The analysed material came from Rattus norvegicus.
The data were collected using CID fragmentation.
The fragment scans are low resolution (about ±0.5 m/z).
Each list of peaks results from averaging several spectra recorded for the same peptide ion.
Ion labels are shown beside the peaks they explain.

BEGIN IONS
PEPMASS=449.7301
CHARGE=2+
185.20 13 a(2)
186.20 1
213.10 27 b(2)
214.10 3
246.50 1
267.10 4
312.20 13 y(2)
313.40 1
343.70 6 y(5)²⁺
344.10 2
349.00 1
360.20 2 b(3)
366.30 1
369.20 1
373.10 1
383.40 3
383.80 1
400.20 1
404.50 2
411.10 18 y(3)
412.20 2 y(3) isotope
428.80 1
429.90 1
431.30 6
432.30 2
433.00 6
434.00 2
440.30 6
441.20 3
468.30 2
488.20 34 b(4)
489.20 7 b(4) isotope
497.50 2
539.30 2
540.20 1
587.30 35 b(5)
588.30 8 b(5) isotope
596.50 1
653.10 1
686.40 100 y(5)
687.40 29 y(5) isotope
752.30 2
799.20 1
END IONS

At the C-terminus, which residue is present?
Arginine, written R.

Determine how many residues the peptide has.
It has 7 residues.

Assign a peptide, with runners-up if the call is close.
E[-18.0106]TFQVHR
ID confidence: 90%
Alternatives: -

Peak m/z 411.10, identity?
m/z 411.10 is labelled y(3), which refers to the last 3 residues (VHR), charge 1+.

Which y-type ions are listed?
y2, y3 and y5.

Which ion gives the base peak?
m/z 686.40 is assigned as y(5), that is, the last 5 residues (FQVHR), charge 1+.

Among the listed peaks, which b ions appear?
b2, b3, b4 and b5.